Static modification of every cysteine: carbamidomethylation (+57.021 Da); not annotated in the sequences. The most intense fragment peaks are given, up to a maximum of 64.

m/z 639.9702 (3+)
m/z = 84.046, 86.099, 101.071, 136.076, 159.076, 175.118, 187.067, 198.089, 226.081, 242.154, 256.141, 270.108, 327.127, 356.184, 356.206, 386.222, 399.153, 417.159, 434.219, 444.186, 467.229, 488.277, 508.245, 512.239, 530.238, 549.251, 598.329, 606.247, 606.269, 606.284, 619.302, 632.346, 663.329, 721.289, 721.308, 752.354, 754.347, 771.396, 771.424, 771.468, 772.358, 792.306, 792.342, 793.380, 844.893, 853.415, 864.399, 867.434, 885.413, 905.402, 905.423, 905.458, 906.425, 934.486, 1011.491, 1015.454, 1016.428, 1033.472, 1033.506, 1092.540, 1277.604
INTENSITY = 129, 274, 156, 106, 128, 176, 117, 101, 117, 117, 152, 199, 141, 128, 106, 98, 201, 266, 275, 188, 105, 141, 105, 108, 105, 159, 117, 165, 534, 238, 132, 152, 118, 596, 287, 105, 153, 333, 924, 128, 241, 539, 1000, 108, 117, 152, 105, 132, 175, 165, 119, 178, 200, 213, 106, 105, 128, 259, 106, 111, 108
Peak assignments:
175.118  y1 +R
434.219  y3 +VC
549.251  y4 +D
606.269  y5 +G
721.289  y6 +D
792.342  y7 +A
905.423  y8 +I
1033.472  y9 +Q
417.159  b4
530.238  b5 +I
772.358  b7 +QN
1015.454  y9-H2O
1016.428  y9-NH3
270.108  b3-H2O
399.153  b4-H2O
512.239  b5-H2O
754.347  b7-H2O
867.434  b8-H2O
159.076  a2
86.099  L/I immonium
101.071  Q immonium
First choice: DATEIQNIQIADGDVCR (99%)
Theoretical neutral mass: 1916.8898 Da; Bond coverage: 11 of 16; Order not fixed by the main ion series: D1-E4, Q6-N7, V15-C16

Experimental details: Biological source: Homo sapiens. Deep one-shot shotgun proteome profiling of an adult human dermal fibroblast cell line using a two-meter monolithic silica C18 capillary column without prefractionation. Triplicate measurements were merged to build a customised protein database for a project on iPS cells. The sample was digested using trypsin. Run on TripleTOF 5600.